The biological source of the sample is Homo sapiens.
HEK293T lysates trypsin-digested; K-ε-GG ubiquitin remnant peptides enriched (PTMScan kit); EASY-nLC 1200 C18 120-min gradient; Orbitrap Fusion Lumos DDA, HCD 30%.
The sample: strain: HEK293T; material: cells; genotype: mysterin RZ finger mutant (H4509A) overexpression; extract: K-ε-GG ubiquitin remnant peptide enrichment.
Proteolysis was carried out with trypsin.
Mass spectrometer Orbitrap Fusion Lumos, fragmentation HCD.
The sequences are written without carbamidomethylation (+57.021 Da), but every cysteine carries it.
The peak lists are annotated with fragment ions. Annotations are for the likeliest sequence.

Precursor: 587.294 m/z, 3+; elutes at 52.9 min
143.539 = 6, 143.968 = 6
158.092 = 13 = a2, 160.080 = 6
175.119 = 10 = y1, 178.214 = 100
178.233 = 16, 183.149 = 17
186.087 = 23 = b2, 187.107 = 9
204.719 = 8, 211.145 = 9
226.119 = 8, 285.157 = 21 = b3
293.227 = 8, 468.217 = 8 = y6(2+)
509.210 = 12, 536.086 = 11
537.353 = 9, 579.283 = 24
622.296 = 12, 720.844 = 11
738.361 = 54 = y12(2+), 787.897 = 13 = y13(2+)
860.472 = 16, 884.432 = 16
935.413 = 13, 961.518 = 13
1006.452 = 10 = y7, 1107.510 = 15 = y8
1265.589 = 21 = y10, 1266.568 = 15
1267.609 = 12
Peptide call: NAVPLGTTAK[+114.0429]EEMER
Certainty: 99%
Other possibilities: none in contention
Elemental formula: C72H122N22O27S
Theoretical neutral mass: 1758.8570 Da
Share of listed intensity explained: 35%
Backbone bonds with an ion: 7 of 14
Observed mass: 1758.860 Da
Order not fixed by the main ion series: N1-A2, P4-L5, G6-T7, K10-E14